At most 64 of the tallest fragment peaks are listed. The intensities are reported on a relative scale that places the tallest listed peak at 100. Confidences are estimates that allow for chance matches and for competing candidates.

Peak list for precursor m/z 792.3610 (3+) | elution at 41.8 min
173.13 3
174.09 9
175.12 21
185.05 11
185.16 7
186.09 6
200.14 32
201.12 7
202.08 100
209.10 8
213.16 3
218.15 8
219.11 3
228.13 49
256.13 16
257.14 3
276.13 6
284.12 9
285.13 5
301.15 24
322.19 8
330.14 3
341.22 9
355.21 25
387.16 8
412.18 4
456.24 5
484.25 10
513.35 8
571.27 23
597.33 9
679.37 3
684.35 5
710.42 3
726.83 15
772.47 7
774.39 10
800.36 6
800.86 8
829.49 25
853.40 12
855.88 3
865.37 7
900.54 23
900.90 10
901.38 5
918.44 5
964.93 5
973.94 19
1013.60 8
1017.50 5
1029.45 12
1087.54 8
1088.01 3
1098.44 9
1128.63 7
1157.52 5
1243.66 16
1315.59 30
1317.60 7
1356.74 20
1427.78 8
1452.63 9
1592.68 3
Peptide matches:
1. SNVQFAEFHGTC[Carbamidomethyl]D[Carbamidomethyl]DILEHAK (long shot)
2. SNVQFAEFHGTC[Carbamidomethyl]DD[Carbamidomethyl]ILEHAK (long shot)
These differ only in where the modification sits.
Observed mass: 2374.061 Da
Fragment matches, assuming the first: 218.15 is y2 | 355.21 is y3 | 484.25 is y4 | 597.33 is y5 | 710.42 is y6 | 1157.52 is y9 | 1315.59 is y11 | 1452.63 is y12 | 726.83 is y12^2 | 800.36 is y13^2 | 973.94 is y16^2 | 202.08 is b2 | 301.15 is b3 | 200.14 is y2-H2O | 201.12 is y2-NH3 | 855.88 is y14-H2O^2 | 964.93 is y16-H2O^2 | 1029.45 is y17-NH3^2 | 185.05 is b2-NH3 | 284.12 is b3-NH3 | 412.18 is b4-NH3 | 174.09 is a2 | 209.10 is internal-HA | 219.11 is internal-FA | 228.13 is internal-VQ | 276.13 is internal-QF | 285.13 is internal-FH | 800.86 is y13^2 13C

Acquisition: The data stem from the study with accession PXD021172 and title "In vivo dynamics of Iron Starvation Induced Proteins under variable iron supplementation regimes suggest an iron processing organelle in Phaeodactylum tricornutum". Taxon: Phaeodactylum tricornutum. The enzyme used for digestion was trypsin. Instrument = Q Exactive Plus.